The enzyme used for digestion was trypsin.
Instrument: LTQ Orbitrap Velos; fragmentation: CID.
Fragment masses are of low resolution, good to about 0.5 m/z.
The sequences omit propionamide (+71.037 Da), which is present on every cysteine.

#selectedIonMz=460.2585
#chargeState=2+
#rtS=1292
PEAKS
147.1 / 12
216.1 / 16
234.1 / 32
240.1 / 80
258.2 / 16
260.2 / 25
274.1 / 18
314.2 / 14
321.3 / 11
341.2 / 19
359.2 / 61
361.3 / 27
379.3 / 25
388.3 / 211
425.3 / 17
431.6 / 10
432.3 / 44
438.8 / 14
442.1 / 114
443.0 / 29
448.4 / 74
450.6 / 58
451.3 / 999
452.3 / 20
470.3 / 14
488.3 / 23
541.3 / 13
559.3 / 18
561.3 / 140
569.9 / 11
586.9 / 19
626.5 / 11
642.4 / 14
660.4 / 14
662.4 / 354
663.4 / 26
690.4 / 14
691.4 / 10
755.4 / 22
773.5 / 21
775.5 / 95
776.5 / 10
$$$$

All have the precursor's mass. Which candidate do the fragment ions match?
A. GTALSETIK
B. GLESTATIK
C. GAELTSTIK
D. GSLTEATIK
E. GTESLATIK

Option D: GSLTEATIK. The b and y ions that match come to 8 for A, 10 for B, 10 for C, 16 for D and 10 for E.

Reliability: 99%
Marked peaks: 260.2 = y2, 361.3 = y3, 432.3 = y4, 561.3 = y5, 662.4 = y6, 775.5 = y7, 388.3 = y7^2+, 359.2 = b4, 488.3 = b5, 773.5 = b8, 379.3 = y7-H2O^2+, 240.1 = b3-H2O, 755.4 = b8-H2O, 451.3 = precursor-H2O^2+, 663.4 = y6 13C, 776.5 = y7 13C